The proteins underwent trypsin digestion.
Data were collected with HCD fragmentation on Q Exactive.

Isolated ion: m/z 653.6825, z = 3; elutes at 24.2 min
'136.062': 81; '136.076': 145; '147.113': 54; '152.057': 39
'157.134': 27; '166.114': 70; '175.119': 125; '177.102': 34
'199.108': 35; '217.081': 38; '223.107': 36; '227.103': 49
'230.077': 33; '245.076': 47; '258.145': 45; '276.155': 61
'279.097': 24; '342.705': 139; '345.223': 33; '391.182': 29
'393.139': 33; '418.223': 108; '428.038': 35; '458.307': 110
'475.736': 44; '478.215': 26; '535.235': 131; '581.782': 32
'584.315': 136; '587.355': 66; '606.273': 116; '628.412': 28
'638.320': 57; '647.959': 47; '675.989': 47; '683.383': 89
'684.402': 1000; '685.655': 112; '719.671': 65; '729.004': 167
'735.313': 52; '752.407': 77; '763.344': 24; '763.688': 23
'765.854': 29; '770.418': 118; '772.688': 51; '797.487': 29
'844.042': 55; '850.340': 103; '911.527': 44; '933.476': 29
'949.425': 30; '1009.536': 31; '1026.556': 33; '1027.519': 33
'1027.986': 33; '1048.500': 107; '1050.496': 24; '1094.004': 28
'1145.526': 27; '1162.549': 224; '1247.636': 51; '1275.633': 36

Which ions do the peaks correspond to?
684.402 y6
1162.549 b11
136.076 Imm-Y
342.705 y6^2
584.315 b6
175.119 y1
770.418 b8
458.307 y4
1048.500 b10
683.383 b7
752.407 b8-H2O
587.355 y5
638.320 b12^2
1247.636 a12
227.103 PE internal
911.527 y8
1275.633 b12
199.108 PE-CO internal
345.223 y3
1026.556 y9
230.077 DN internal
393.139 YDN internal
581.782 b11^2
1009.536 y9-NH3
797.487 y7
933.476 b9
1145.526 b11-NH3
279.097 YD internal

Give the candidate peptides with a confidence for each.
VRGVGDVSYDNIPEIAVR
Confidence in the match: 99%
Alternative assignments: n/a

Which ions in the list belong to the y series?
y1, y3, y4, y5, y6, y7, y8 and y9.

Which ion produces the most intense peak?
m/z 684.402 is assigned as y6, that is, the last 6 residues (PEIAVR), charge 1+.

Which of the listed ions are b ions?
b6, b7, b8, b9, b10, b11 and b12.

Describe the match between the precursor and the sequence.
Theoretical m/z = 653.6813, thus error = +1.8 ppm.